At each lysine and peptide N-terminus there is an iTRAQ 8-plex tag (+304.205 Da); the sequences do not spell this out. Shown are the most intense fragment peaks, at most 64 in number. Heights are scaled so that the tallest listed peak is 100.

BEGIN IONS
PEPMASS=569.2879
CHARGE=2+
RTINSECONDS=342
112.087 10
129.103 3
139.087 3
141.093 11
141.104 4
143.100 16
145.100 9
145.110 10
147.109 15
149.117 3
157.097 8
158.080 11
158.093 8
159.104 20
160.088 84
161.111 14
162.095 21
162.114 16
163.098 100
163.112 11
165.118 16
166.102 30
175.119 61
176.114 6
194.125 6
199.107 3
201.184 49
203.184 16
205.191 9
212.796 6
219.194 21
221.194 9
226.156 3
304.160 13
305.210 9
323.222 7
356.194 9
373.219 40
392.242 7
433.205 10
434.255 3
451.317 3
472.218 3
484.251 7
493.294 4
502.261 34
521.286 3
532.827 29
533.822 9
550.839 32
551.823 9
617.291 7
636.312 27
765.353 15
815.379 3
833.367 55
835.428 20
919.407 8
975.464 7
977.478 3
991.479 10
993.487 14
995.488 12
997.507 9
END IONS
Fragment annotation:
Imm-R-NH3	112.087
y1-NH3	158.093
y1	175.119
tag ion	305.210
y3-NH3	356.194
y3	373.219
b1	392.242
y4-H2O	484.251
a2	493.294
y4	502.261
b2	521.286
y5	617.291
b3	636.312
b4	765.353
Assignment: SEDEPTR - 95%
Elemental formula: C39[13C]7H76N13[15N]O19 | Intensity explained: 23%

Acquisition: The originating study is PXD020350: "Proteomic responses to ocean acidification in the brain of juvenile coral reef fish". Sample: Acanthochromis polyacanthus. Sample details: material: whole brain; time: juvenile, 5 weeks old; extract: protein, tryptic peptides, SCX fractionated; mixed channels: control and elevated CO2 (short-term, long-term, inter-generational) for sensitive and tolerant parental phenotypes. Enzyme used for proteolysis: trypsin. Acquired on Q Exactive HF.